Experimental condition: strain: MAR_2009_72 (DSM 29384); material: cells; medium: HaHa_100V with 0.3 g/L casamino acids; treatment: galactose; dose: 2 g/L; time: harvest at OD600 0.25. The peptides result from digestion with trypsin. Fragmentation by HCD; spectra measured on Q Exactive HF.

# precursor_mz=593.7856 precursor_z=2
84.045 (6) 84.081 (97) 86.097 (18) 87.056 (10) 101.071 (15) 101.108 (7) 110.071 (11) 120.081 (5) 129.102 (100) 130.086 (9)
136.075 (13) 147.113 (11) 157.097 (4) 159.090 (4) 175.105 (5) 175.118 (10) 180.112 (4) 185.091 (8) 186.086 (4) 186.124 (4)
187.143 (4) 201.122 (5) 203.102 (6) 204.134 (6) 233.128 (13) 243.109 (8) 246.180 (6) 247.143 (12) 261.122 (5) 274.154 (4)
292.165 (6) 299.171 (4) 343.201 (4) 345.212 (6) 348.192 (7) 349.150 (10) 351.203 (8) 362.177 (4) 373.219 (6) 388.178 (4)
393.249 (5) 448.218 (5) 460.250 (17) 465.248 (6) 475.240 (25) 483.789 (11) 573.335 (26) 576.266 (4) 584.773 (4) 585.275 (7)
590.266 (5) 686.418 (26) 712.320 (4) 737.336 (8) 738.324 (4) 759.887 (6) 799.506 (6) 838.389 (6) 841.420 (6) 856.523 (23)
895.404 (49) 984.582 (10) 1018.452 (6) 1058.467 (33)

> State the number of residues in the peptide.
9 amino acid residues.

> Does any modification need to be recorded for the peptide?
No, none.

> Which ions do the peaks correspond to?
175.118: y1+; 475.240: y3+; 590.266: y4+; 737.336: y5+; 838.389: y6+; 895.404: y7+; 1058.467: y8+; 292.165: b2+; 274.154: b2-H2O+; 101.108: a1+; 584.773: precursor-H2O++; 585.275: precursor-NH3++; 84.081: K-NH3 immonium; 87.056: N immonium; 120.081: F immonium; 136.075: Y immonium; 159.090: W immonium

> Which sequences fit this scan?
KYGTFDWNR - 0.99
Further peaks fit a co-eluting peptide: TTQGLILSPTR, 2+, precursor 593.84. Ions: 203.102: b2+; 373.219: y3+; 460.250: y4+; 573.335: y5+; 686.418: y6+; 799.506: y7+; 856.523: y8+; 984.582: y9+